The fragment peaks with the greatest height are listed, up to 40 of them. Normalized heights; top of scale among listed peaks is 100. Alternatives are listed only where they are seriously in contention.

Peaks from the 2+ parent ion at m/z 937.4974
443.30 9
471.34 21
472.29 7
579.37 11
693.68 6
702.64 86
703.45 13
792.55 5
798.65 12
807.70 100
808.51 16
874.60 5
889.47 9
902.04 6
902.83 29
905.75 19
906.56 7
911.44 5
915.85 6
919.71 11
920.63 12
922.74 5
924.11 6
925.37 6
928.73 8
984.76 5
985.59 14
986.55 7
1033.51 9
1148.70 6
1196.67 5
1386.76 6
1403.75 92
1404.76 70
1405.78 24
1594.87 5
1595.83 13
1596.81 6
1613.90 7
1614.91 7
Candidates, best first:
#1 M(ox)LPIPGTDLQNVYQLR (prob. 99%)
Mods: oxidation on M1 | Monoisotopic mass: 1872.9768 Da | Error: +1.9 ppm | Explained intensity: 70% | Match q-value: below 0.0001 | Order not shown by the fragments: M1-L2, P3-I4, P5-T7, Y13-R16
Explained peaks:
y14^2: 807.70
y12: 1403.75
y12^2: 702.64
y12+i: 1404.76
b4: 471.34
y14-H2O: 1595.83
y7: 920.63
y14-H2O^2: 798.65
y4: 579.37
a4: 443.30
y8: 1033.51
prec-H2O^2: 928.73
y14+i: 1614.91
y14: 1613.90
b4+i: 472.29
y9: 1148.70
y12-NH3: 1386.76
y6: 792.55
b11: 1196.67

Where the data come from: Sample: Magallana gigas. Peptides were generated by digestion with trypsin. Fragmented by CID. Fragments were measured at unit resolution, so match them within 0.5 m/z.